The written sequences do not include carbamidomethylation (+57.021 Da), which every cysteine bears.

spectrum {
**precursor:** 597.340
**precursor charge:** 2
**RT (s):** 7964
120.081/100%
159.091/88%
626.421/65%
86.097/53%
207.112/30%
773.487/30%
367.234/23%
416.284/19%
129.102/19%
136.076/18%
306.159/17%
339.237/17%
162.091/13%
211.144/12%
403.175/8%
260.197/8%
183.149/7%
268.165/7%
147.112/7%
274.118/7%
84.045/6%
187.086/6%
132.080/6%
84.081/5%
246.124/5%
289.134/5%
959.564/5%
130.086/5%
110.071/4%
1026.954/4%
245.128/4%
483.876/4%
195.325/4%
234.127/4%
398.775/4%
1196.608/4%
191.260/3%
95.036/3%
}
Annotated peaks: 84.081 (Imm-K-NH3), 86.097 (Imm-L/I), 120.081 (Imm-F), 129.102 (y1-H2O), 130.086 (y1-NH3), 147.112 (y1), 159.091 (Imm-W), 183.149 (int. PI-CO), 207.112 (a2), 211.144 (int. PI), 245.128 (int. FP), 246.124 (int. SW-CO), 260.197 (y2), 268.165 (int. PIG), 274.118 (int. SW), 367.234 (int. PIGV), 403.175 (b3-H2O), 416.284 (y4), 626.421 (y6), 773.487 (y7), 959.564 (y8)
Leading candidate: FSWFPIGVLK
ID confidence: 99%
PTMs: none; Formula: C62H88N12O12; Theoretical neutral mass: 1192.6645 Da; Intensity explained: 81%; Source protein: AASS (MEDL_1587, A0A8S3PRE3); Organism: Mytilus edulis; Observed mass: 1192.665 Da

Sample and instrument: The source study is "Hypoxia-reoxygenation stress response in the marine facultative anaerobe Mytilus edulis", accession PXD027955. The sample material stems from Mytilus edulis. Recorded for this sample: material: digestive gland mitochondria; extract: phosphoprotein enrichment; treatment: normoxic control. Protein cleavage by trypsin. Data were collected on Q Exactive.